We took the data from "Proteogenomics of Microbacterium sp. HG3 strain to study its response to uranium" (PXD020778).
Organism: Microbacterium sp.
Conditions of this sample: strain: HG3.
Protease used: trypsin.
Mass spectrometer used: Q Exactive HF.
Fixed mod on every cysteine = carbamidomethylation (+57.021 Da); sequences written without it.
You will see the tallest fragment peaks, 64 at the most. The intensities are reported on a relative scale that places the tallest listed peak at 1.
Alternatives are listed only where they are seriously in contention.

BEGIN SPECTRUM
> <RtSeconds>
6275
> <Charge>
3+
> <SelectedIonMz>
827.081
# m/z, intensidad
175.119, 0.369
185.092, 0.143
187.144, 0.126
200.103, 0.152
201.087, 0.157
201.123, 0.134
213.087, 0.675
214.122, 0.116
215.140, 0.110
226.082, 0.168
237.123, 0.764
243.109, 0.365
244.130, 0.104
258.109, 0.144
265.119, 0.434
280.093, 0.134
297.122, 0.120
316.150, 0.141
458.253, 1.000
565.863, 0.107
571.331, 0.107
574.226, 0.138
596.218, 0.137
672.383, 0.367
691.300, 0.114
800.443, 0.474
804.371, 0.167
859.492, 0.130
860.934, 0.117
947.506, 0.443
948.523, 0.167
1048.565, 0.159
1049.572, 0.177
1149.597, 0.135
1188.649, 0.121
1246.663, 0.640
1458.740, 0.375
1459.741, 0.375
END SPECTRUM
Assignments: 175.119 y1 | 458.253 y3 | 571.331 y4 | 672.383 y5 | 800.443 y6 | 947.506 y7 | 1048.565 y8 | 1149.597 y9 | 1246.663 y10 | 1458.740 y12 | 265.119 b2 | 596.218 b5 | 691.300 b6-H2O | 804.371 b7-H2O | 237.123 a2 | 185.092 internal-PD-CO | 187.144 internal-TL-CO | 200.103 internal-AQ | 213.087 internal-PD | 215.140 internal-TL | 316.150 internal-SDL | 1049.572 y8 iso1 | 1459.741 y12 iso1
Peptide call: TYESDLLAQPDPTTFQTLPWR (90%)
Modifications: none
Formula: C113H167N27O36
Backbone bonds with an ion: 12 of 20
Stretches of unproven order: T1-Y2, E3-D5, L6-Q9, P10-D11, P19-W20